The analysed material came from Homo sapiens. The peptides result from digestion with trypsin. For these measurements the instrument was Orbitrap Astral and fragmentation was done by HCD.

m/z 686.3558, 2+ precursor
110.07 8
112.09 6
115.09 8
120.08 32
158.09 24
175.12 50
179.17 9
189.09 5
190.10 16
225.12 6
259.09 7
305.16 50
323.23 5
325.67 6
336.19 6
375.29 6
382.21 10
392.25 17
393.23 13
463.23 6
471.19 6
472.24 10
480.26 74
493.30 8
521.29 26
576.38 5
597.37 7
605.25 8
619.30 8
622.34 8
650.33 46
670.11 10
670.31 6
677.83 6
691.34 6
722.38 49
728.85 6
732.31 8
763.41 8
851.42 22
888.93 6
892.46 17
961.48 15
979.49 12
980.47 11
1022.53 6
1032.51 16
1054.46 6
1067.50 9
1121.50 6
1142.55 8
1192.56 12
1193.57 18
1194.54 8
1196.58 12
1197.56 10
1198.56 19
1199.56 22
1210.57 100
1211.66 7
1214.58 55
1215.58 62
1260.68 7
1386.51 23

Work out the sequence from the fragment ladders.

A neutral mass of 1370.697 Da follows from the precursor at m/z 686.3558 with charge 2+.

y fragments, read from the C-terminus, starting with one water and one proton (19.018):
y1 175.12: +156.10 = R
y3 393.23: +218.11 = maybe A + F; order not shown
y4 480.26: +87.03 = S
y6 722.38: +242.12 = maybe E + L/I, or N + Q; order not shown
y7 851.42: +129.04 = E
y8 980.47: +129.05 = E
Step from the last y ion to MH+: 391.23 = S with the terminal +304.21

b ladder, starting at 1.007 for a proton, read from the N-terminus:
b1 392.25: +391.24 = S with the terminal +304.21
b2 521.29: +129.04 = E
b3 650.33: +129.04 = E
b4 763.41: +113.08 = L/I
b5 892.46: +129.05 = E
b6 979.49: +87.03 = S
Taking water and the last b ion from MH+ leaves 374.20 = a gap that this step does not resolve

These steps get as far as [TMTpro]-SEELES[218.11]R, leaving the gaps open. I and L are not distinguished.

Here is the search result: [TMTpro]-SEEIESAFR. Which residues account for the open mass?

218.11: AF, 218.106 by calculation
Peptide mass: 1370.700 Da (calculated).

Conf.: confident
Ion assignments:
y1	175.12
y3	393.23
y4	480.26
y6	722.38
y7	851.42
y8	980.47
b1	392.25
b2	521.29
b3	650.33
b4	763.41
b5	892.46
b6	979.49
y1-NH3	158.09
y4-NH3	463.23
b6-H2O	961.48
b7-H2O	1032.51
a2	493.30
a3	622.34
precursor-NH3²⁺	677.83
EE internal	259.09
Imm-R-NH3	112.09
Imm-F	120.08